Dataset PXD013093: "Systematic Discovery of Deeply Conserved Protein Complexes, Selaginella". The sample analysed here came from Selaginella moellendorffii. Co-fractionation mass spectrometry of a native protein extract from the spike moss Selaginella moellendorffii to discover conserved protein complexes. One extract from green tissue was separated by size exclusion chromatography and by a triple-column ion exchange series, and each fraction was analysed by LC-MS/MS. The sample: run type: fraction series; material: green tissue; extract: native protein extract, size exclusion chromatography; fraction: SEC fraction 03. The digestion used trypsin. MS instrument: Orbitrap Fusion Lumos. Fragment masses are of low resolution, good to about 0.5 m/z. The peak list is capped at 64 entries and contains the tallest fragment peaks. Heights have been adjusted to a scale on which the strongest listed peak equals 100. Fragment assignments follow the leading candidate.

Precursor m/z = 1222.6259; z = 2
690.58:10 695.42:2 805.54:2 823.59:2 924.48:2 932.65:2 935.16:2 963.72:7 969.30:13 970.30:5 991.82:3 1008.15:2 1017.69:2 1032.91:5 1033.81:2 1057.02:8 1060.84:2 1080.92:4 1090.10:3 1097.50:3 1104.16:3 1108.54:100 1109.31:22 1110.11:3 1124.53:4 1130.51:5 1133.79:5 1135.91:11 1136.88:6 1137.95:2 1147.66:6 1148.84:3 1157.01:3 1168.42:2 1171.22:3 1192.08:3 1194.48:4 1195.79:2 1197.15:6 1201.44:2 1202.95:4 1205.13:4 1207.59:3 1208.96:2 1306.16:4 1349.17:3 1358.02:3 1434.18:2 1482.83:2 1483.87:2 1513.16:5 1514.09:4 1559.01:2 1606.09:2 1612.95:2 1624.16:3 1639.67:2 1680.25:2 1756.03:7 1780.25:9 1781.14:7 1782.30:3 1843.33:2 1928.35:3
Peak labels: 1135.91 y10; 1513.16 y13; 1780.25 y16; 1108.54 y20^2; 932.65 b9; 1928.35 b18; 1624.16 b15-17; 1136.88 y10 iso1; 1514.09 y13 iso1; 1781.14 y16 iso1
Candidate: TQPPQLPAVFDDPSFSTVTIQR (prob. 0.75)
Precursor neutral mass: 2443.237 Da